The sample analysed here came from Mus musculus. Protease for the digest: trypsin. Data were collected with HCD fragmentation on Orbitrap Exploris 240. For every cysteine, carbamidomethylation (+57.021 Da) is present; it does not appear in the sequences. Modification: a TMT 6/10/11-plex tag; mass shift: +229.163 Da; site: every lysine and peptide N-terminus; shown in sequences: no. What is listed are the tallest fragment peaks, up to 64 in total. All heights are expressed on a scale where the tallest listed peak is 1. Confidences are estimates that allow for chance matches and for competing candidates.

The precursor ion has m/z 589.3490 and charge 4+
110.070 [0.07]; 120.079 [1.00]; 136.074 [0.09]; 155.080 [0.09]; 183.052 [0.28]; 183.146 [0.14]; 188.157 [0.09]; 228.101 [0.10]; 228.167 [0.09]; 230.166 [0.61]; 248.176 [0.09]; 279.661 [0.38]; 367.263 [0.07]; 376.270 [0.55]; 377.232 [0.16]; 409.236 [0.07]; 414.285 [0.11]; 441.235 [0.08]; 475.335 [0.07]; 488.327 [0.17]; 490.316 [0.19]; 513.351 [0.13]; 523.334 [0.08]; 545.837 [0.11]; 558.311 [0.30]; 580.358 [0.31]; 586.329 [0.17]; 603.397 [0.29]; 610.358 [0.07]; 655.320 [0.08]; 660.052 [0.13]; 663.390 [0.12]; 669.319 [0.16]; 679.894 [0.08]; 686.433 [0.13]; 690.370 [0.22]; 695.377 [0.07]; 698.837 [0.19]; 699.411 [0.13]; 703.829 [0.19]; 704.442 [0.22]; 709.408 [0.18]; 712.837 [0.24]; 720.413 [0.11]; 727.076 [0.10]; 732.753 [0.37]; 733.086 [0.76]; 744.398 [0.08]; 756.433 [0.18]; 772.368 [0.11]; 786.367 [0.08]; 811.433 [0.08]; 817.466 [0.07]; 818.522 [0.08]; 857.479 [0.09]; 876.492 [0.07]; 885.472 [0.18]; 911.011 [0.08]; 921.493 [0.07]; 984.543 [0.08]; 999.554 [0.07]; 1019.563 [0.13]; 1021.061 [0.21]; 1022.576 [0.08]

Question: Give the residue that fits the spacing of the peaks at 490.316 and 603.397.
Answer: The gap equals 113.081 and corresponds to leucine or isoleucine (L/I), which has a residue mass of 113.084.

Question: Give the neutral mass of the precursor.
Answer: By the relation M = (m/z − 1.00728) × 4, M is 2353.367 Da.

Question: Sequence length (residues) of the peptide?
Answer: Residues: 13.

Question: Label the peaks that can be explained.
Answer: 120.08 = Imm-F; 230.17 = whole tag; 367.26 = y2²⁺; 376.27 = y1; 377.23 = b1; 488.33 = y4²⁺; 490.32 = b2; 545.84 = y5²⁺; 603.40 = b3; 610.36 = y6²⁺; 660.05 = y12³⁺; 679.89 = y7-NH3²⁺; 686.43 = b4-H2O; 690.37 = b9²⁺; 704.44 = b4; 811.43 = b11²⁺; 876.49 = y10²⁺

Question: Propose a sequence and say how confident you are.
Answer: FLLTFQREDLEKK
Reliability: confident, 99%

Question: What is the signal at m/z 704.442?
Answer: For m/z 704.442, the assignment is b4: the first 4 residues (FLLT), charge 1+.

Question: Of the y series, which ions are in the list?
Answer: y1, y2, y4, y5, y6, y10 and y12.

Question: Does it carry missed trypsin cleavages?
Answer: n = 2; after R7 and K12.